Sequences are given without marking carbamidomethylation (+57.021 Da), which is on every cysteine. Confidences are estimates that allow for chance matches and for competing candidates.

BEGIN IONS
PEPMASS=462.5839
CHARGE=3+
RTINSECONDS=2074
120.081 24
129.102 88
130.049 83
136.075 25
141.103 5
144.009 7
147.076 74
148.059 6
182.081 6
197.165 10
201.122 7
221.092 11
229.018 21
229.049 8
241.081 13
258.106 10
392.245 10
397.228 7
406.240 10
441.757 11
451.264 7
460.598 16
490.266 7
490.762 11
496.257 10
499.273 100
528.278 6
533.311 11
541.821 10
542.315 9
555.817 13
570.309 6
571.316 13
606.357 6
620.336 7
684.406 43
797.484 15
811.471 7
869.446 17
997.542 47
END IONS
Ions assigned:
mz,ion
130.049,y1-NH3
147.076,y1
201.122,internal SL
258.106,y2-H2O
406.240,b7²⁺
441.757,b8²⁺
490.266,b9-H2O²⁺
490.762,b9-NH3²⁺
499.273,b9²⁺
555.817,b10²⁺
620.336,b11²⁺
811.471,b7
997.542,b9
Matches: {"KPRQTSLADLEQ": "probable, 90%"}
Molecular formula: C58H100N18O21; Calculated monoisotopic mass: 1384.7310 Da; Share of listed intensity explained: 49%; Backbone bonds with an ion: 5 of 11; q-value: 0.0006; From protein: Protein bassoon (BSN, Q9UPA5); Position in protein: 3144-3155; Residues the ladder does not order: K1-L7

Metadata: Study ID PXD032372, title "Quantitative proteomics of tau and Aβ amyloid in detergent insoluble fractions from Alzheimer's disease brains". The specimen is from Homo sapiens. The sample: material: frontal cortex; clinical group: Alzheimer's disease. Digest: Lys-N. Instrument: Orbitrap Eclipse; fragmentation: HCD.